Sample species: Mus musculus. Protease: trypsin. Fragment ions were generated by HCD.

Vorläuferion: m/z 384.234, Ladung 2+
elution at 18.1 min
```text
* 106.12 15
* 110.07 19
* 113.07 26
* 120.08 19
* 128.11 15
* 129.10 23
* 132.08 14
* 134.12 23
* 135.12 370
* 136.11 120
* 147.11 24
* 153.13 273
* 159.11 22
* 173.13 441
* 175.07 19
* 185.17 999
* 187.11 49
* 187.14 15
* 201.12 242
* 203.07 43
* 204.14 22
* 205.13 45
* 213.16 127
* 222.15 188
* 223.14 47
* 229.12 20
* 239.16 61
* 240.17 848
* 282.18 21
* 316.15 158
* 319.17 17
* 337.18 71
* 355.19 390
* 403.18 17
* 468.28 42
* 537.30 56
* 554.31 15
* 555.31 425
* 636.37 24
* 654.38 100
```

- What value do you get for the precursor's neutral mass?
  Neutral mass: 766.453 Da; formula: (m/z − 1.00728) × 2.

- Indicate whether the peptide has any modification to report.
  Yes, modified as follows: a heavy SILAC label on K7.

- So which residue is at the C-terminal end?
  Lysine [K].

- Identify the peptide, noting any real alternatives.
  #1 LVSIDSK[Label:13C(6)], probability 99%

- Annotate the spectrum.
  153.13 [y1 +K[Label:13C(6)]], 240.17 [y2 +S], 355.19 [y3 +D], 468.28 [y4 +I], 555.31 [y5 +S], 654.38 [y6 +V], 213.16 [b2 +LV], 135.12 [y1-H2O], 136.11 [y1-NH3], 222.15 [y2-H2O], 223.14 [y2-NH3], 337.18 [y3-H2O], 537.30 [y5-H2O], 636.37 [y6-H2O], 282.18 [b3-H2O], 185.17 [a2], 159.11 [internal VS-CO], 173.13 [internal SI-CO], 175.07 [internal DS-CO], 187.11 [internal VS], 201.12 [internal SI], 203.07 [internal DS], 229.12 [internal ID], 316.15 [internal SID], 403.18 [internal SIDS]

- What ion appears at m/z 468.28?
  m/z 468.28: y4, the last 4 residues (IDSK), charge 1+.

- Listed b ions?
  b2.

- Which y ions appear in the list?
  y1, y2, y3, y4, y5 and y6.

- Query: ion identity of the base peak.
  That's a2 at m/z 185.17, in other words the first 2 residues (LV), charge 1+, minus CO.